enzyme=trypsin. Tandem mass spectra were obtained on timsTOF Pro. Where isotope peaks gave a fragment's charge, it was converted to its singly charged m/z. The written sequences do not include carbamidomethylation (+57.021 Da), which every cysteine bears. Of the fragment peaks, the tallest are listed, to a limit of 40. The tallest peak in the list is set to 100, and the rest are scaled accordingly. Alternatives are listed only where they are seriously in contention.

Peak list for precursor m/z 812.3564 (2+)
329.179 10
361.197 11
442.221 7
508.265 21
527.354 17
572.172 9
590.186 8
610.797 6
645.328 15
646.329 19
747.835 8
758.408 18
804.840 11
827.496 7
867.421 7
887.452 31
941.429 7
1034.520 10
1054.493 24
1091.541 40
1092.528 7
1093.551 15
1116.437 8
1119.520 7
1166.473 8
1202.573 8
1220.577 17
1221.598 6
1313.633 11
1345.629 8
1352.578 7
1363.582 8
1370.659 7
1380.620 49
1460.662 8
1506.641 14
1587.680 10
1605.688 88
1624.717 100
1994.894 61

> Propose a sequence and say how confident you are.
ENCEGFELHFWR
Confidence: 0.99

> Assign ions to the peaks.
361.20 is y2 | 508.27 is y3 | 572.17 is b5-H2O | 590.19 is b5 | 610.80 is y9²⁺ | 645.33 is y4 | 747.84 is y11²⁺ | 758.41 is y5 | 887.45 is y6 | 1034.52 is y7 | 1091.54 is y8 | 1116.44 is b9 | 1202.57 is y9-H2O | 1220.58 is y9 | 1363.58 is y10-NH3 | 1380.62 is y10

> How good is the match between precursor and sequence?
By calculation the m/z is 812.3541, which means an error of +2.9 ppm.